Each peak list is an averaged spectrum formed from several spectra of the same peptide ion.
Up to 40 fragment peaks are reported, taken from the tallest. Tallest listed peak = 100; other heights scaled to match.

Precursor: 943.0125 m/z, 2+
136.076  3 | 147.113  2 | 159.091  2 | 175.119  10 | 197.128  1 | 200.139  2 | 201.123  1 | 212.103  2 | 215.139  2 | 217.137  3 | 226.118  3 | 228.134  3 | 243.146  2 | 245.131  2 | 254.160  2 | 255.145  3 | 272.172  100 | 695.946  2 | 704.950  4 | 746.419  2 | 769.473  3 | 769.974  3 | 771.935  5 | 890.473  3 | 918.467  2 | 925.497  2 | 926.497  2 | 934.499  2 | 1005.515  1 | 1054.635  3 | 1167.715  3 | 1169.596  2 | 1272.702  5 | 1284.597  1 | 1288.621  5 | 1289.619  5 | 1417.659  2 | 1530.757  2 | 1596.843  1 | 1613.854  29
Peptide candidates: {"NIDYRIEVATPLLDPR": "90%"}
PTMs: none
Molecular formula: C84H137N23O26
Explained intensity: 69%
Bond coverage: 4 of 15
Protein: Polyphosphate kinase (ppk, P0A7B1)
Location: 617-632
Protein's organism: Escherichia coli
Residues whose order the peaks leave open: N1-I2, Y4-D14
Peak annotations:
imm(Y): 136.076
y(1): 175.119
a(2): 200.139
b(2): 228.134
y(2)-H2O: 254.160
y(2)-NH3: 255.145
y(2): 272.172
y(13)++: 771.935
precursor-NH3++: 934.499
b(14): 1613.854

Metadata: Sampled organism(s): Escherichia coli. Spectra were acquired by HCD fragmentation.